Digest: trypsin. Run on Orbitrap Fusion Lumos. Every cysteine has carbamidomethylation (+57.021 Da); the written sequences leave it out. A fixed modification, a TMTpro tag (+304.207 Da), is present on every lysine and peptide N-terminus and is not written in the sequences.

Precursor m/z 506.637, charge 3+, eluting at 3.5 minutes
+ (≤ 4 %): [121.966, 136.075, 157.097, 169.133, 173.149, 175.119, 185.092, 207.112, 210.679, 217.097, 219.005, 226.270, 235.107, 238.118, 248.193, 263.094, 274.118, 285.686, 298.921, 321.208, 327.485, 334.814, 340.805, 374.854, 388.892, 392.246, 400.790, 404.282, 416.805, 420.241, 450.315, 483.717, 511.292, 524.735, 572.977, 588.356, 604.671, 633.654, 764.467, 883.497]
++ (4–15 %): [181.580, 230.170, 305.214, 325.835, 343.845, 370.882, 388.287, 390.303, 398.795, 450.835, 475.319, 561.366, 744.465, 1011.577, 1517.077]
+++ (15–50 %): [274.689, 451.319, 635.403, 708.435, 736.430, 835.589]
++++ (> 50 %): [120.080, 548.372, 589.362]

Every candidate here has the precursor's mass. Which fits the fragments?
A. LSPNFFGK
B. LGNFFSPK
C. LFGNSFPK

(B)

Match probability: 99%
Labelled peaks:
| m/z | ion |
|---|---|
| 120.080 | imm(F) |
| 157.097 | internal SP-CO |
| 185.092 | internal SP |
| 207.112 | internal FS-CO |
| 217.097 | internal FS-H2O |
| 235.107 | internal FS |
| 274.689 | y2²⁺ |
| 305.214 | tag ion |
| 390.303 | a1 |
| 451.319 | y1 |
| 475.319 | b2 |
| 548.372 | y2 |
| 561.366 | a3 |
| 589.362 | b3 |
| 635.403 | y3 |
| 708.435 | a4 |
| 736.430 | b4 |
| 764.467 | y4-H2O |
| 883.497 | b5 |